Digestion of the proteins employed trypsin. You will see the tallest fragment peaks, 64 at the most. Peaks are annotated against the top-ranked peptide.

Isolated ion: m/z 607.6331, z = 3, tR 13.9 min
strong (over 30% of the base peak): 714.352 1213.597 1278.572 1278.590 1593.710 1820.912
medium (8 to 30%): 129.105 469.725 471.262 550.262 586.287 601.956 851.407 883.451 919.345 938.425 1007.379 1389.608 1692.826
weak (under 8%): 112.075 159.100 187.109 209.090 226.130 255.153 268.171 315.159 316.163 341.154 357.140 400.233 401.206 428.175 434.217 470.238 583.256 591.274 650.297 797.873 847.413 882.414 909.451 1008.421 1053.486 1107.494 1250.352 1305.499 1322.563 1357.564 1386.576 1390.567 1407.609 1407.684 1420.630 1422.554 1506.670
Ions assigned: 400.233 y3 +QPR; 471.262 y4 +A; 586.287 y5 +D; 714.352 y6 +Q; 851.407 y7 +H; 938.425 y8 +S; 469.725 y8²⁺; 1053.486 y9 +D; 591.274 y10²⁺ +Q; 1278.590 y11 +P; 1407.609 y12 +E; 1506.670 y13 +V; 1593.710 y14 +S; 1692.826 y15 +V; 883.451 b8; 255.153 y2-NH3; 1389.608 y12-H2O; 1390.567 y12-NH3; 601.956 prec-NH3³⁺; 187.109 internal-VS; 428.175 internal-PQDS
Best hit: KVSVEPQDSHQDAQPR
Match probability: 0.99
Precursor error: -2.1 ppm
Intensity explained: 45%
Bonds covered: 13 of 15
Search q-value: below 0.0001
Observed mass: 1819.877 Da
Residues whose order the peaks leave open: Q14-R16